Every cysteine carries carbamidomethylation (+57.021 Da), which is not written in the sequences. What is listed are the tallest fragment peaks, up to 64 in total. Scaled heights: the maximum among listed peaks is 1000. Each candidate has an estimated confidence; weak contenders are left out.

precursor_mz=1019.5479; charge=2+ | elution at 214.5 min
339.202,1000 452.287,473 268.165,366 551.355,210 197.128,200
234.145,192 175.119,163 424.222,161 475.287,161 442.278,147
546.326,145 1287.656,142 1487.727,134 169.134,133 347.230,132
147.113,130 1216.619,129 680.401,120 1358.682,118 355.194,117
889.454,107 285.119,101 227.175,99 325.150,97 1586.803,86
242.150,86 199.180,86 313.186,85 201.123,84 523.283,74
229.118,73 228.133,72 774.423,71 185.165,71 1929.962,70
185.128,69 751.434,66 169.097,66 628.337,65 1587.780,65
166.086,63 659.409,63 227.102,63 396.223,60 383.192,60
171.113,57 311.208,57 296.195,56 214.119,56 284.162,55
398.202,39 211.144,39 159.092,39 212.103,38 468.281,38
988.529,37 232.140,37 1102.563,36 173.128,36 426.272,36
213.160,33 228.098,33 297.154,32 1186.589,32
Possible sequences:
* [+26.0157]-VAAALVEAANNVDDLAGALSK (confidence 90%)
PTMs: an acetaldehyde adduct on the N-terminus
Monoisotopic mass: 2037.0742 Da
Mass error: +3.4 ppm
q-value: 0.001
Observed mass: 2037.081 Da
Stretches of unproven order: V1-A2, G17-A18
Peak annotations: 147.11 [y1+] | 169.13 [a2+] | 173.13 [int(LS-CO)] | 185.13 [int(AL)] | 185.17 [int(LV-CO)] | 197.13 [b2+] | 201.12 [int(LS)] | 213.16 [int(LV)] | 214.12 [int(NV)] | 229.12 [int(VE)] | 234.15 [y2+] | 242.15 [int(LAG)] | 268.17 [b3+] | 311.21 [a4+] | 313.19 [int(LAGA)] | 339.20 [b4+] | 347.23 [y3+] | 452.29 [b5+] | 475.29 [y5+] | 546.33 [y6+] | 551.36 [b6+] | 659.41 [y7+] | 680.40 [b7+] | 751.43 [b8+] | 889.45 [y9+] | 988.53 [y10+] | 1102.56 [y11+] | 1216.62 [y12+] | 1287.66 [y13+] | 1358.68 [y14+] | 1487.73 [y15+] | 1586.80 [y16+]

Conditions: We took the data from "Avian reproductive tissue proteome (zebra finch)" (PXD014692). Origin (species): Taeniopygia guttata. Recorded for this sample: run type: fraction series; extract: RIPA buffer protein extract, SDS-PAGE in-gel tryptic digest. Cleavage enzyme: trypsin. Fragmentation was carried out by HCD, with Q Exactive as the instrument.